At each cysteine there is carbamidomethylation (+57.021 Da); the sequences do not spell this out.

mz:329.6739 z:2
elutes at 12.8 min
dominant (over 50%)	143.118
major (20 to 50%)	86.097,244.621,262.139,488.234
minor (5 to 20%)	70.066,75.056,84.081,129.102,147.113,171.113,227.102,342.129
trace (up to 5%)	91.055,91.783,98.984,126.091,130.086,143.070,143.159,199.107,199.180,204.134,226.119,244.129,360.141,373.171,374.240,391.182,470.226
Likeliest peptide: VAPSTSP, probability 0.80
Measured neutral mass: 657.333 Da
Ion assignments: 391.182 [y4]; 488.234 [y5]; 171.113 [b2]; 373.171 [y4-18]; 470.226 [y5-18]; 143.118 [a2]; 70.066 [immonium P]

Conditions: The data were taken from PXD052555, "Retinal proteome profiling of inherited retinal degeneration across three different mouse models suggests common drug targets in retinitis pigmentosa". The biological source of the sample is Mus musculus. The sample: material: retina; genotype: wild type; health: healthy; time: postnatal day 38; setting: dark rearing to postnatal day 28, then cyclic light rearing for 9 days; sex: female. Enzyme: trypsin. Instrument: Q Exactive, HCD.